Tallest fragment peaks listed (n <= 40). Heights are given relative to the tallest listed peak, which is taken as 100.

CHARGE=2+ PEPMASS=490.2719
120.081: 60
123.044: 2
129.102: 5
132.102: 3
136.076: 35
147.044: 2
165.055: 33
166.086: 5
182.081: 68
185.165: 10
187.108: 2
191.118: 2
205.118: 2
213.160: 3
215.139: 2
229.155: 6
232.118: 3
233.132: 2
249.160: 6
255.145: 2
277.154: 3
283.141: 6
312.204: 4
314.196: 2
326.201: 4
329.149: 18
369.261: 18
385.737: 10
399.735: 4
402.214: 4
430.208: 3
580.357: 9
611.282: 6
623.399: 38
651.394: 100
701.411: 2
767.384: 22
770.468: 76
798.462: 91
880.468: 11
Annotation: 182.081: y1 | 329.149: y2 | 611.282: y6 | 767.384: y7 | 880.468: y8 | 213.160: b2 | 369.261: b3 | 580.357: b6 | 651.394: b7 | 326.201: b7++ | 798.462: b8 | 399.735: b8++ | 185.165: a2 | 623.399: a7 | 770.468: a8 | 283.141: int(PGGA) | 430.208: int(PGGAF) | 120.081: immonium F | 136.076: immonium Y
Call: VLRPGGAFY
Assignment confidence: near certain, 99%
Could also be: n/a
Elemental formula: C47H70N12O11
Calculated mass: 978.5287 Da
Mass error: +0.6 ppm
Taxon: Homo sapiens
Measured neutral mass: 978.529 Da
Order not shown by the fragments: P4-G6

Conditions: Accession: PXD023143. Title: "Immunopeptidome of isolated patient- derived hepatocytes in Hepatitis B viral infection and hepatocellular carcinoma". Source organism: Homo sapiens. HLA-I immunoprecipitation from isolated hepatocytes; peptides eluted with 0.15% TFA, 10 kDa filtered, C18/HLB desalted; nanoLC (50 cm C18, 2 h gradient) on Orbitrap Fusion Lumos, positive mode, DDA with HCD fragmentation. Recorded for this sample: extract: HLA-I bound peptides (immunoprecipitation). No digest: the peptides were measured without adding a protease. Spectra were acquired by HCD fragmentation; the instrument was Orbitrap Fusion Lumos.